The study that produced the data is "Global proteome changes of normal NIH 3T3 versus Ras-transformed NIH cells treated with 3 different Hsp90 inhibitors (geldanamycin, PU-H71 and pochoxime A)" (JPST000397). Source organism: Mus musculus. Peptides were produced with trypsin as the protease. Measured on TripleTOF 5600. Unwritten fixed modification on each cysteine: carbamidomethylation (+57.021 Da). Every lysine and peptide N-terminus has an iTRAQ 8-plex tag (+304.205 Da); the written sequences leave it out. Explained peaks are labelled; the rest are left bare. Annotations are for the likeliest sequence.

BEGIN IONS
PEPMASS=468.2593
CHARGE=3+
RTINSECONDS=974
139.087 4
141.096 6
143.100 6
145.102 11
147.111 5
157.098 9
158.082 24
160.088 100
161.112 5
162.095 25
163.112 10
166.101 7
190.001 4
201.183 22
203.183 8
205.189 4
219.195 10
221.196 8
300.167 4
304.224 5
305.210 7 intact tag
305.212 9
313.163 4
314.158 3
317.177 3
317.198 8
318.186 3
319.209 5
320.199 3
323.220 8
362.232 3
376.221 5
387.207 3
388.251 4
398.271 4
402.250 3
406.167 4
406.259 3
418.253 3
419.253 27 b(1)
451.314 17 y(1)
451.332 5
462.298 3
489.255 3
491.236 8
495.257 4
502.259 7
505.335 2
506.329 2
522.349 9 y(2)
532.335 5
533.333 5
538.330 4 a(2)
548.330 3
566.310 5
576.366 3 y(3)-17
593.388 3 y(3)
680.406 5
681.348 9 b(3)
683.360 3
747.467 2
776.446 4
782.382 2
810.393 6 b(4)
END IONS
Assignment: NFDEAAK (very high, 99%)
Modified residues: only the fixed ones
Chemical formula: C48[13C]14H99N15[15N]2O19
Precursor error: -10.9 ppm
Share of listed intensity explained: 17%
Cleavages seen: 5 of 6
Protein's organism: Mus musculus
Neutral mass: 1401.756 Da
Order taken from the database: F2-D3